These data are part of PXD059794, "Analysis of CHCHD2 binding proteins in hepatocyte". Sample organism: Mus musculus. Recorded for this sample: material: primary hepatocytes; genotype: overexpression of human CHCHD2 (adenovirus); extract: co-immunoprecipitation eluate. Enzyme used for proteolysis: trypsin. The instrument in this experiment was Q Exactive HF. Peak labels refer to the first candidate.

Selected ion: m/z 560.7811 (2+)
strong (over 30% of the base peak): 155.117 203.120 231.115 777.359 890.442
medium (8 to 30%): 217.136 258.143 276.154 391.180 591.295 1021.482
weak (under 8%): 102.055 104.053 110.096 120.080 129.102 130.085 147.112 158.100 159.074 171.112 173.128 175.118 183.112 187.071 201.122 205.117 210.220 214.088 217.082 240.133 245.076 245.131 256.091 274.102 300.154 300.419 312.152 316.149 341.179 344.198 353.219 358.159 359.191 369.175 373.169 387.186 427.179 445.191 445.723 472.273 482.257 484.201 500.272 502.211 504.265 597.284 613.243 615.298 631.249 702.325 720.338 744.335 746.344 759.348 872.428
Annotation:
mz,ion
147.112,y1 +K
276.154,y2 +E
391.180,y3 +D
504.265,y4 +I
591.295,y5 +S
720.338,y6 +E
777.359,y7 +G
890.442,y8 +I
445.723,y8²⁺
1021.482,y9 +M
231.115,b2 +VM
344.198,b3 +I
129.102,y1-H2O
130.085,y1-NH3
258.143,y2-H2O
373.169,y3-H2O
702.325,y6-H2O
759.348,y7-H2O
872.428,y8-H2O
203.120,a2
159.074,internal-GE-CO
171.112,internal-IG
173.128,internal-SI-CO
183.112,internal-SI-H2O
187.071,internal-GE
201.122,internal-SI
217.082,internal-ES
217.136,internal-MI-CO
245.076,internal-DE
245.131,internal-MI
256.091,internal-GES-H2O
274.102,internal-GES
300.154,internal-IGE
316.149,internal-SID
358.159,internal-IDE
387.186,internal-IGES
445.191,internal-ESID
102.055,E immonium
104.053,M immonium
Suggested sequence: VMIGESIDEK - 99%
Mods: none; Formula: C47H81N11O18S; Error: -0.5 ppm; Share of listed intensity explained: 77%; Protein: Carbamoyl-phosphate synthase [ammonia], mitochondrial (Cps1, Q8C196); Organism: Mus musculus